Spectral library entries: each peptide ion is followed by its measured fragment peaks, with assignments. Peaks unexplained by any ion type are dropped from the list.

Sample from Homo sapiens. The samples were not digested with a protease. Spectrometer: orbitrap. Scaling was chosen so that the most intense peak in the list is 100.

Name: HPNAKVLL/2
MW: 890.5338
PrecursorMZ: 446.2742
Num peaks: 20
70.066 22 P immonium
84.081 9 K-17 immonium
86.097 86 L/I immonium
110.072 100 H immonium
132.102 26 y1
235.119 23 b2
245.186 26 y2
331.151 11 b3-18
411.234 13 PNAK internal
510.304 22 PNAKV internal
530.283 11 b5-18
548.293 7 b5
623.390 15 PNAKVL internal
629.353 32 b6-18
647.361 24 b6
732.452 59 a7
742.435 15 b7-18
754.482 49 y7
760.444 23 b7
891.541 66 parent
Confidence in the match: 99%